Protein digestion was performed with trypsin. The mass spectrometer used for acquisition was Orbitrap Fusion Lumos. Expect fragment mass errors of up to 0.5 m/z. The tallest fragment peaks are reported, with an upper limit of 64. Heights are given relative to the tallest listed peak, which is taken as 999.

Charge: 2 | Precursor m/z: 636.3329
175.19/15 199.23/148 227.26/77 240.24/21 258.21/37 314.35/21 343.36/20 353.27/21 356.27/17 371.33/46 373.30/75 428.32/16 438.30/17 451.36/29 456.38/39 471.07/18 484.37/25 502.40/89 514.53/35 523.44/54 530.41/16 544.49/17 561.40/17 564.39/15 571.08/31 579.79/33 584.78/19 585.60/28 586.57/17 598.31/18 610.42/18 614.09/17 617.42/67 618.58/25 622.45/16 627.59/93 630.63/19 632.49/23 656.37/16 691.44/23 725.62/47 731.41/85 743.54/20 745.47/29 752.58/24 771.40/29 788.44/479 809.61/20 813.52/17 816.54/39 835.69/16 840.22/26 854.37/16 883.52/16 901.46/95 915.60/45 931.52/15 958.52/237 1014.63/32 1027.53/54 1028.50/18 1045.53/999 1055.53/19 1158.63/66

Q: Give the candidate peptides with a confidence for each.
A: LLSGLGNDEPTR [very high, 99%]

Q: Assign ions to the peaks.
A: 175.19 (y_1 +R), 373.30 (y_3 +PT), 502.40 (y_4 +E), 617.42 (y_5 +D), 731.41 (y_6 +N), 788.44 (y_7 +G), 901.46 (y_8 +L), 451.36 (y_8++), 958.52 (y_9 +G), 1045.53 (y_10 +S), 1158.63 (y_11 +L), 579.79 (y_11++), 227.26 (b_2 +LL), 314.35 (b_3 +S), 371.33 (b_4 +G), 258.21 (y_2-H2O), 771.40 (y_7-NH3), 1027.53 (y_10-H2O), 353.27 (b_4-H2O), 752.58 (b_8-H2O), 199.23 (a_2), 343.36 (a_4), 456.38 (a_5), 627.59 (parent-H2O++), 618.58 (y_5 isotope)

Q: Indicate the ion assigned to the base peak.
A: What appears at m/z 1045.53 is y_10, namely the last 10 residues (SGLGNDEPTR), charge 1+.

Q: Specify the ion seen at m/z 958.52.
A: m/z 958.52, ion y_9, the last 9 residues (GLGNDEPTR), charge 1+.

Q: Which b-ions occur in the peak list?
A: b2, b3 and b4.